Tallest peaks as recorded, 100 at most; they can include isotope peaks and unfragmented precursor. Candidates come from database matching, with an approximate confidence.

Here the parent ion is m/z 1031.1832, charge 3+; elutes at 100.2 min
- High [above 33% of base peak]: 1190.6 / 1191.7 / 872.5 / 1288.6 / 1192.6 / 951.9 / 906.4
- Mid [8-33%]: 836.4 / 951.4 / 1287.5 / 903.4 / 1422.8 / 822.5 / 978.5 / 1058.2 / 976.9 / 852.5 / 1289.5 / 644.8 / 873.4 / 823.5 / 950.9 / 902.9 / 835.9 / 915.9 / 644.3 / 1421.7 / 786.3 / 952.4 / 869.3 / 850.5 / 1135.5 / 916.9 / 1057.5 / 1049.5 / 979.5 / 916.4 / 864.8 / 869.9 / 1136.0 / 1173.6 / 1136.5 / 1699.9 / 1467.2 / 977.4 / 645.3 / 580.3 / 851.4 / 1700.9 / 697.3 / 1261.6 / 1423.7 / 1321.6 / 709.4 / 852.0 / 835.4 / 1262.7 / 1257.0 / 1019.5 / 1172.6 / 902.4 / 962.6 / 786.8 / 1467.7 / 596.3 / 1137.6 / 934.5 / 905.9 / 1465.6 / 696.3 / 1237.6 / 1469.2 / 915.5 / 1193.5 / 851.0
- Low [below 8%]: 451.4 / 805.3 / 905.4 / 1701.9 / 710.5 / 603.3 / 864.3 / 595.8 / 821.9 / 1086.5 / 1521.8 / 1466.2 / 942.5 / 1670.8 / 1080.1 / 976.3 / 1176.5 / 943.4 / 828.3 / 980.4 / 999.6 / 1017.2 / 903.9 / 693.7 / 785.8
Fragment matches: 451.4 [y1], 580.3 [y2], 709.4 [y3], 822.5 [y4], 978.5 [y6], 1190.6 [y8], 595.8 [y8²⁺], 1261.6 [y9], 1421.7 [y10], 902.9 [y13²⁺], 934.5 [b4], 1287.5 [b7], 644.3 [b7²⁺], 785.8 [b9²⁺], 835.9 [b10²⁺], 915.9 [b11²⁺], 951.4 [b12²⁺], 999.6 [b13²⁺], 1057.5 [b14²⁺], 903.4 [y5-H2O], 1173.6 [y8-NH3], 916.4 [b4-H2O], 906.4 [b11-H2O²⁺ or a4], 1172.6 [b6 or y8-H2O], 979.5 [y6 13C], 1262.7 [y9 13C]
Proposed peptide: (tmtpro)-WQWETHDPWVC(cam)APDGVLEEK(tmtpro) via the M+1 peak
Certainty: 0.70
Close rivals: (tmtpro)-WQ(deam)WETHDPWVC(cam)APDGVLEEK(tmtpro) - 0.15; none of these - 0.15
Observed mass: 3090.528 Da (M+1 peak)

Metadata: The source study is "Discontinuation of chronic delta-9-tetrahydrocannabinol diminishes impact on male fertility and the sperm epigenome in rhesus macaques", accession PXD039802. Material from Macaca mulatta was analysed. Sample details: run type: fraction series; material: seminal fluid; mixed conditions: pre-THC, moderate THC, heavy THC and post-discontinuation samples plus pooled reference. The protease here was trypsin. The mass spectrometer was Orbitrap Fusion. MS2 resolution: low (0.5 m/z tolerance).